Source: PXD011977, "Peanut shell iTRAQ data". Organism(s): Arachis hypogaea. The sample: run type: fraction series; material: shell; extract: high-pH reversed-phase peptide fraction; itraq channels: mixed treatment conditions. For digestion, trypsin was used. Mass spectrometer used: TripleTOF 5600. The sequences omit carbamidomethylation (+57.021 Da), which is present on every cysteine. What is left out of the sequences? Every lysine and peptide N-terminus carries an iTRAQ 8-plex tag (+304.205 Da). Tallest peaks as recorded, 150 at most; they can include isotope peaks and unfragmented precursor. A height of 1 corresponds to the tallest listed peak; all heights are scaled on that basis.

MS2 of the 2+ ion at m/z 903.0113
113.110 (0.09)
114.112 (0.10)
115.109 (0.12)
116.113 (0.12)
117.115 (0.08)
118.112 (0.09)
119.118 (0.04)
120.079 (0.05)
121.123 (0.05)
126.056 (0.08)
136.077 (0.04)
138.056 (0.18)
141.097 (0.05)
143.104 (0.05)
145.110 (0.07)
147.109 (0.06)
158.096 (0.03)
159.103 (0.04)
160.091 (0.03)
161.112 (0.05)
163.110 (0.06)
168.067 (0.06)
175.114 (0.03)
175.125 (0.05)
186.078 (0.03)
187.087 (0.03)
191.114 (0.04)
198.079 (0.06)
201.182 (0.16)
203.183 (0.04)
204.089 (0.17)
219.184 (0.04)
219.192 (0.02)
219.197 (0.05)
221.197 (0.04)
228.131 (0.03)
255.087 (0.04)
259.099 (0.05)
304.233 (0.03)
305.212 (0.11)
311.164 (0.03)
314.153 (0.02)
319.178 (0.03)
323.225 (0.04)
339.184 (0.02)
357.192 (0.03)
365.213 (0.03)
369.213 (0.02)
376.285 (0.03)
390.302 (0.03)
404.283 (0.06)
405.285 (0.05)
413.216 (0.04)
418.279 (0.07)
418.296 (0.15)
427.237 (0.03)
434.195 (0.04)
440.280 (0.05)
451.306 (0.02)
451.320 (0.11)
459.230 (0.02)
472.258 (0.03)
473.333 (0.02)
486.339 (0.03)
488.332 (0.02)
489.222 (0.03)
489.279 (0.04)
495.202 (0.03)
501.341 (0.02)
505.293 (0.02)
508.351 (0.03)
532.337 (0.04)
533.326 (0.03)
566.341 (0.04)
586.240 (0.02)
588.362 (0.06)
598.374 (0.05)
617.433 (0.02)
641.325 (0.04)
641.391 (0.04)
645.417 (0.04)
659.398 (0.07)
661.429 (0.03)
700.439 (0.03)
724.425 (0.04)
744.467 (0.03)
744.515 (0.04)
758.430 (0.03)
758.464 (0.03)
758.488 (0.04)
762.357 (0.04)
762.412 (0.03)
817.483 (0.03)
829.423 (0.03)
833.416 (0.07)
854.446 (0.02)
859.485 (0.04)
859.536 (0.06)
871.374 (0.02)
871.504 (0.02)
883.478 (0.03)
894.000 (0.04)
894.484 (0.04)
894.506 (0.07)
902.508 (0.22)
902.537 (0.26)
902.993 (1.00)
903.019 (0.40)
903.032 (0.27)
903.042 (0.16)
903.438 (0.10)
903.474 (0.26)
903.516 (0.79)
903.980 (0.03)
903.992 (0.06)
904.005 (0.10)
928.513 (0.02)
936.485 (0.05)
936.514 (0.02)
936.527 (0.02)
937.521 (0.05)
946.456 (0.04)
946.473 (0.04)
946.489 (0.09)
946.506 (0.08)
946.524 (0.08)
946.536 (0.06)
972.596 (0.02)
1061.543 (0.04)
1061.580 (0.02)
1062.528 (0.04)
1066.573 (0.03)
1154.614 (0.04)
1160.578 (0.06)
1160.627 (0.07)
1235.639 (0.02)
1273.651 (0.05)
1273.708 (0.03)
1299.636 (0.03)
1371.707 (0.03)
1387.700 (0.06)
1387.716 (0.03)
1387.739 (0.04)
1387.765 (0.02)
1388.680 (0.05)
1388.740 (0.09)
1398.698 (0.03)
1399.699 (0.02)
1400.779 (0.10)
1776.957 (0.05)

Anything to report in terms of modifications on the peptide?
No, none to report.

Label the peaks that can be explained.
489.279 (y4); 833.416 (y8); 946.489 (y9 +L); 1061.543 (y10 +D); 1160.578 (y11 +V); 1273.651 (y12 +L); 1387.716 (y13 +N); 418.296 (b1 +L); 532.337 (b2 +N); 645.417 (b3 +L); 859.536 (b5 +VD); 972.596 (b6 +L); 472.258 (y4-NH3); 390.302 (a1); 617.433 (a3); 894.000 (p-H2O++); 894.484 (p-NH3++); 305.212 (whole tag); 113.110 (reporter ion); 114.112 (reporter ion); 115.109 (reporter ion); 116.113 (reporter ion); 117.115 (reporter ion); 118.112 (reporter ion); 119.118 (reporter ion); 121.123 (reporter ion); 894.506 (p-H2O++ iso1)

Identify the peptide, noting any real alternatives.
LNLVDLAGSENISR
Confidence in the match: 0.99

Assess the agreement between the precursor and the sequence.
With a calculated m/z of 903.0071, the error comes to +4.6 ppm.

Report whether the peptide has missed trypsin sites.
No site was missed.

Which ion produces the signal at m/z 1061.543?
m/z 1061.543 represents y10, namely the last 10 residues (DLAGSENISR), charge 1+.